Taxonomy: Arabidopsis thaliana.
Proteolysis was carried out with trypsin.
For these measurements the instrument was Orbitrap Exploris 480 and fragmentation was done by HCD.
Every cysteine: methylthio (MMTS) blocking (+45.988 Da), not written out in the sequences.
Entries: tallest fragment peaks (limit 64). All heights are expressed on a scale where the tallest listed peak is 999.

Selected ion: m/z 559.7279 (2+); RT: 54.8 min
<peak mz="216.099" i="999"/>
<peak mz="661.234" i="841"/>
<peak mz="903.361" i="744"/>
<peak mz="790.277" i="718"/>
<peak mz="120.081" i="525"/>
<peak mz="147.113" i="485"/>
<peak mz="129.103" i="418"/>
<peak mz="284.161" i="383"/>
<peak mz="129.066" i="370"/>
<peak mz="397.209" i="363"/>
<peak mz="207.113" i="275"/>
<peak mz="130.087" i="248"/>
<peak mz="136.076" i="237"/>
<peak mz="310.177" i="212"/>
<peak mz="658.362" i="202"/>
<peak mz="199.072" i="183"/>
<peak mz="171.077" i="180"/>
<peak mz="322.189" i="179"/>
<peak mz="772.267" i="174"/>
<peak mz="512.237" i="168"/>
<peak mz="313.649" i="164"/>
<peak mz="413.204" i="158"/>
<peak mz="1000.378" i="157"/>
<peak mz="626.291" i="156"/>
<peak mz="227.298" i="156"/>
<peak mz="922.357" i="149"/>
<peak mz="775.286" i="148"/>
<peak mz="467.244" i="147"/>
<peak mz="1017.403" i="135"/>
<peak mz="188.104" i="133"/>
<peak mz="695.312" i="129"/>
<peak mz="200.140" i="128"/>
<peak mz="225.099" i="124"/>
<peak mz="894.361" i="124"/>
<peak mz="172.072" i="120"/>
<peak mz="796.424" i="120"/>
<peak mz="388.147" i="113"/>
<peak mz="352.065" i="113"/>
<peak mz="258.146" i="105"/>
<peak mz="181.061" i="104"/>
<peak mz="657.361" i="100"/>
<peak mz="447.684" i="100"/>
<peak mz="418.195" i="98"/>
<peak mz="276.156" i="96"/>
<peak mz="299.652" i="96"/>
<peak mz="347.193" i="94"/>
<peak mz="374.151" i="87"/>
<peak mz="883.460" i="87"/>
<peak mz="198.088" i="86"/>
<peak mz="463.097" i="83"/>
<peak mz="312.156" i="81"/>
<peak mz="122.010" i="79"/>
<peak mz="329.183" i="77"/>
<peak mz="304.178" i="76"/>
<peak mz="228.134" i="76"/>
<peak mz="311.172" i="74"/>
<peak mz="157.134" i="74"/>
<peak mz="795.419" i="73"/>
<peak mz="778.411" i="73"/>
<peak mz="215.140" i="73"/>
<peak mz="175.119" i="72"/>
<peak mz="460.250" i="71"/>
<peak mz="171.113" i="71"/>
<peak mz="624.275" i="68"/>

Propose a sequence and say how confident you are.
TNLECDSYK
Confidence: 0.99

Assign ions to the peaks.
m/z 147.113: y(1)
m/z 310.177: y(2)
m/z 397.209: y(3)
m/z 512.237: y(4)
m/z 661.234: y(5)
m/z 790.277: y(6)
m/z 903.361: y(7)
m/z 1017.403: y(8)
m/z 216.099: b(2)
m/z 329.183: b(3)
m/z 129.103: y(1)-H2O
m/z 130.087: y(1)-NH3
m/z 772.267: y(6)-H2O
m/z 1000.378: y(8)-NH3
m/z 198.088: b(2)-H2O
m/z 199.072: b(2)-NH3
m/z 311.172: b(3)-H2O
m/z 312.156: b(3)-NH3
m/z 188.104: a(2)
m/z 200.140: int(NL-CO)
m/z 228.134: int(NL)
m/z 352.065: int(CDS)
m/z 136.076: Imm-Y